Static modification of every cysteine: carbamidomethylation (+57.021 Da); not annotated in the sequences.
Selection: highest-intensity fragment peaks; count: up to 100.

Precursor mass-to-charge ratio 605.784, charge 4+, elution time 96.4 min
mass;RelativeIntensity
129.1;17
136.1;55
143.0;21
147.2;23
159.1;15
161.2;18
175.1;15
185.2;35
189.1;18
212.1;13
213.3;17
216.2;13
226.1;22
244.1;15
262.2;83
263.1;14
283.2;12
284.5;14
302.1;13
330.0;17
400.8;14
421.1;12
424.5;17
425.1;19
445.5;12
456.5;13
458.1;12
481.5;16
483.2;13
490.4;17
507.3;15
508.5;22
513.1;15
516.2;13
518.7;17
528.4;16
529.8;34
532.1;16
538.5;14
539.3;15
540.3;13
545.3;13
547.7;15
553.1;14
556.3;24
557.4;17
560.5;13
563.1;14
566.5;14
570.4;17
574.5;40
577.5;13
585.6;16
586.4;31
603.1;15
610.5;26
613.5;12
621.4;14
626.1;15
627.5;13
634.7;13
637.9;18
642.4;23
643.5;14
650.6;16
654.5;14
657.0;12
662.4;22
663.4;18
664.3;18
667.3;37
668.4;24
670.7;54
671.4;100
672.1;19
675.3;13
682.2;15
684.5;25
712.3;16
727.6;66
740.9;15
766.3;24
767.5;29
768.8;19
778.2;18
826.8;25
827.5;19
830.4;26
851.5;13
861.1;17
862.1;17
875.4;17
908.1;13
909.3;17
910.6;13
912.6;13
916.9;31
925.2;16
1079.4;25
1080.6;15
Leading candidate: STMGPQS[Phospho]PTLGILEEERHDSR - 0.75; STMGPQSPT[Phospho]LGILEEERHDSR - 0.10; S[Phospho]TMGPQSPTLGILEEERHDSR - 0.05; ST[Phospho]MGPQSPTLGILEEERHDSR - 0.05
Taxon: Saccharomyces cerevisiae
Neutral mass: 2419.107 Da
What each peak is, assuming the first: 175.1 is y1+; 262.2 is y2+; 642.4 is y10++; 727.6 is y12++; 778.2 is y13++; 670.7 is y11++ or y5+; 826.8 is y14++ or b16-H3PO4++

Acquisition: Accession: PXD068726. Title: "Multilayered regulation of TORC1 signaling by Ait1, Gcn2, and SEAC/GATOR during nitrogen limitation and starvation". The specimen is from Saccharomyces cerevisiae. The enzyme used for digestion was trypsin. What were the spectra measured on? Orbitrap Fusion Lumos. The fragment scans are low resolution (about ±0.5 m/z).